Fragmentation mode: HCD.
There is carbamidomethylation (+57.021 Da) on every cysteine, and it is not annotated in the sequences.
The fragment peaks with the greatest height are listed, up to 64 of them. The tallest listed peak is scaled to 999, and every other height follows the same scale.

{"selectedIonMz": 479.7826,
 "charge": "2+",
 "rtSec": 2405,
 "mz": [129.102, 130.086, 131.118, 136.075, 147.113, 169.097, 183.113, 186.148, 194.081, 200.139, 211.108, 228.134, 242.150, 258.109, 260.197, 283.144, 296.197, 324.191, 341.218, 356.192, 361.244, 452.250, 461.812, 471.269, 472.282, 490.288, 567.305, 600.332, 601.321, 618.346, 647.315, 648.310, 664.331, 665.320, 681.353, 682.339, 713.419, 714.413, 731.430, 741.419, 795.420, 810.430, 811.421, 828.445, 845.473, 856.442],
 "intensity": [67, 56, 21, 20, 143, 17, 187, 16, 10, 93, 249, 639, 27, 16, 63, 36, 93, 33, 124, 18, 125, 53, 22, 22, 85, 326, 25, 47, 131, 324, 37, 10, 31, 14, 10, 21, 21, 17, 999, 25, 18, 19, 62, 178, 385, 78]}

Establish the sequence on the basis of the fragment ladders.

For the precursor at m/z 479.7826 in charge state 2+, the neutral mass is 957.551 Da.

Reading the y ions from the C-terminus, with water plus a proton (19.018) as the start:
y1 147.113: +128.095 = K
y2 260.197: +113.084 = L/I
y3 361.244: +101.047 = T
y4 490.288: +129.044 = E
y5 618.346: +128.058 = Q
y6 731.430: +113.084 = L/I
y7 845.473: +114.043 = N
MH+ minus the last y ion: 113.08 = L/I

b series, N-terminal residue first, counted from a proton (1.007):
b2 228.134: +227.127 = a mass that would fit A + R, or L/I + N, or Q + V
b3 341.218: +113.084 = L/I

Peptide matched to the spectrum: LNLQETLK, computed mass 957.549 Da. The mass differences alone cannot distinguish L from I.

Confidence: 99%
Fragment matches: {"129.102": "y1-H2O", "130.086": "y1-NH3", "147.113": "y1", "200.139": "a2", "211.108": "b2-NH3", "228.134": "b2", "242.150": "internal-LQ", "258.109": "internal-QE", "260.197": "y2", "324.191": "b3-NH3", "341.218": "b3", "356.192": "internal-NLQ", "361.244": "y3", "452.250": "b4-NH3", "471.269": "prec-NH3²⁺", "490.288": "y4", "600.332": "y5-H2O", "601.321": "y5-NH3", "618.346": "y5", "681.353": "b6-H2O", "682.339": "b6-NH3", "713.419": "y6-H2O", "731.430": "y6", "795.420": "b7-NH3", "828.445": "y7-NH3", "845.473": "y7"}